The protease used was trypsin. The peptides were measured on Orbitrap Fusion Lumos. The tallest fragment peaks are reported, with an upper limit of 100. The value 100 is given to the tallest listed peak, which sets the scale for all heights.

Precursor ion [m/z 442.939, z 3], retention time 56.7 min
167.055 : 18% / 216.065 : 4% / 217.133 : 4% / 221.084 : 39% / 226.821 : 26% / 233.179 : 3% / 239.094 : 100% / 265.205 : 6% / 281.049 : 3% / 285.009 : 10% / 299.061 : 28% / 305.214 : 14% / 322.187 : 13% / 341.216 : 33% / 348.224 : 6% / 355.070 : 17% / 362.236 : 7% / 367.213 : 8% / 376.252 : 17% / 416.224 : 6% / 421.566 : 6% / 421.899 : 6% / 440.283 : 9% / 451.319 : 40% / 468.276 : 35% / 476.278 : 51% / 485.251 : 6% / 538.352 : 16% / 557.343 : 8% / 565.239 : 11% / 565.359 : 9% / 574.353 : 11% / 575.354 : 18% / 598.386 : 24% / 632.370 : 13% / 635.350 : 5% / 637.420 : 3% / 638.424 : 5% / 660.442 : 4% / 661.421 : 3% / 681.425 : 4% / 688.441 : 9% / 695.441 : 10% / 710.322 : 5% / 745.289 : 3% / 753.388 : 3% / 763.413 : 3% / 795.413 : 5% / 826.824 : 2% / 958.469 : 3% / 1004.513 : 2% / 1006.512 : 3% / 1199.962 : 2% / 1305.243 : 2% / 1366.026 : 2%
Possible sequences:
* [TMTpro]-GNVGPFK[TMTpro] - very strong
Modifications: a TMTpro tag on the N-terminus and a TMTpro tag on K7
Theoretical neutral mass: 1325.7953 Da
Share of listed intensity explained: 27%
Order not fixed by the main ion series: none
Assigned peaks: 305.214 is tag ion; 348.224 is y3^2; 362.236 is b1; 451.319 is y1; 476.278 is b2; 557.343 is b3-H2O; 575.354 is b3; 598.386 is y2; 632.370 is b4; 695.441 is y3